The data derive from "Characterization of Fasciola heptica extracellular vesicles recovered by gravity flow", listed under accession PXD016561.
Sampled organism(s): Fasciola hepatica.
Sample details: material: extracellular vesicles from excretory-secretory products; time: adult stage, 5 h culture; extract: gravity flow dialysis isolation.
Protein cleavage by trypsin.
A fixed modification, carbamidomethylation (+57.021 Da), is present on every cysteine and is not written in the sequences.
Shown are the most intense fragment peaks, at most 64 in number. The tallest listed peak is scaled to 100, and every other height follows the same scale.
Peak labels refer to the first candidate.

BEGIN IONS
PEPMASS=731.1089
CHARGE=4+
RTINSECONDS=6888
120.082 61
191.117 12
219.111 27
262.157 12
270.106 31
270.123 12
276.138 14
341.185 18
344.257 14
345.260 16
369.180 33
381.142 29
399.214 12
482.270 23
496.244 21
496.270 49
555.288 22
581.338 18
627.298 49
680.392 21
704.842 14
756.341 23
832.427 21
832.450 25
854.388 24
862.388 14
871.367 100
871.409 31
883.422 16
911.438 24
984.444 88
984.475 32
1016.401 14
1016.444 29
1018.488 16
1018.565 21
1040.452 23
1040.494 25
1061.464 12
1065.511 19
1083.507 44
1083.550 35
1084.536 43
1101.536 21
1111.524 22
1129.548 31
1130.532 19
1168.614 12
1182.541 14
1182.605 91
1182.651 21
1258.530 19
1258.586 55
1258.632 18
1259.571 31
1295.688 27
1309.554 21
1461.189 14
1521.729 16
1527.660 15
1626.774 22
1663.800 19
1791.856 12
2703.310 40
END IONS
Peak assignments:
- y3 +HSR, 399.214
- y4 +P, 496.270
- y5 +M, 627.298
- y6 +E, 756.341
- y7 +D, 871.367
- y8 +I, 984.444
- y9 +V, 1083.507
- y10 +V, 1182.605
- y11 +I, 1295.688
- y15^2+, 832.427
- y15^3+, 555.288
- y25, 2703.310
- b2 +FA, 219.111
- b3 +G, 276.138
- b10, 1016.444
- b11 +I, 1129.548
- b12 +E, 1258.586
- b15 +PGD, 1527.660
- b21^2+, 1083.550
- y9-H2O, 1065.511
- b11-H2O, 1111.524
- b18-NH3^2+, 911.438
- a2, 191.117
- a11, 1101.536
- PGD internal, 270.106
- PGDV internal, 369.180
- immonium F, 120.082
Peptide call: FAGEGDREPGIEPGDVIVVIDEMPHSR
Match probability: 0.99
Mods: none; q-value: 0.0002; From protein: DnaJ like protein subfamily A member 1 (D915_004076, A0A2H1CGR4); Species: Fasciola hepatica; Neutral mass: 2920.406 Da